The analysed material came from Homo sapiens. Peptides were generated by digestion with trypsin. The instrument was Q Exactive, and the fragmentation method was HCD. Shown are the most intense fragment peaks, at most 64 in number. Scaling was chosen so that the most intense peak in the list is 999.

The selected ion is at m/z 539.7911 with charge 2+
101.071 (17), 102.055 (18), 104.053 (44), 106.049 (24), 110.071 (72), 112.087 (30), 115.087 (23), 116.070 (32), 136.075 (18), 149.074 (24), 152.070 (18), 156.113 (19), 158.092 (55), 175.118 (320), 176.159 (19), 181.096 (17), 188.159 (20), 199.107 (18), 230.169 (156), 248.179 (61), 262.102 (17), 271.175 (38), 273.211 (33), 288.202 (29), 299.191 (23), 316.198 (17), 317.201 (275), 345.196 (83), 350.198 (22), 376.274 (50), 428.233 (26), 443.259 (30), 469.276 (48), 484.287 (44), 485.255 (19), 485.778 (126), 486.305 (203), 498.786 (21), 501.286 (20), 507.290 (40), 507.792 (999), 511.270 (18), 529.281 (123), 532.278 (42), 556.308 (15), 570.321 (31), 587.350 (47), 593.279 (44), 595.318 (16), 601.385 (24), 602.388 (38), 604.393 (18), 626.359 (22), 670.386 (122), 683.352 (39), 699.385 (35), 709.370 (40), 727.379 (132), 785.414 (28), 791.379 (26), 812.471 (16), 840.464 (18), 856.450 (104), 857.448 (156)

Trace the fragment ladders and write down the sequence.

At charge 2+, a precursor m/z of 539.7911 gives a neutral mass of 1077.568 Da.

y fragments, read from the C-terminus, starting with one water and one proton (19.018):
y1 175.118: +156.100 = R
y2 288.202: +113.084 = L/I
y4 486.305: +198.103 = a gap consistent with P + T
y5 587.350: +101.045 = T
Last y ion to whole peptide (MH+): 491.22 = a gap consistent with D + M(+15.99), or M + M, after taking off the terminal +229.16

Take a proton (1.007) as the start and read the b series from the N-terminus:
b1 345.196: +344.189 = D with the terminal +229.16
b3 593.279: +248.083 = a gap consistent with M(+15.99) + T
b5 791.379: +198.100 = a gap consistent with P + T
Subtract the last b ion from the whole peptide (MH+, less water): 269.19 = a gap consistent with L/I + R

Given the precursor mass, the b ion at 345.196 and the y ion at 587.350 break bonds that are 147.04 apart: M(+15.99)

These singly charged ions give only part of the sequence: [TMT6plex]-DM[Oxidation]T(198.100 Da)LR. I and L are not distinguished.

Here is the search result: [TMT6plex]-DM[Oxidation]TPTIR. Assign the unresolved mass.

198.100 = PT (calculated 198.100)
Calculated mass 1077.569 Da; observed 1077.568 Da.

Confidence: firm
Ion assignments: {"y1": 175.118, "y2": 288.202, "y4": 486.305, "y5": 587.350, "b1": 345.196, "b3": 593.279, "b5": 791.379, "y1-17": 158.092, "y2-17": 271.175, "y4-17": 469.276, "y5-17": 570.321, "y6-64": 670.386, "b2-64": 428.233, "b3-64": 529.281, "b5-64": 727.379, "b6-64": 840.464, "a1": 317.201, "p-64^2": 507.792, "Imm-M": 104.053, "Imm-R-17": 112.087, "cleaved tag": 230.169}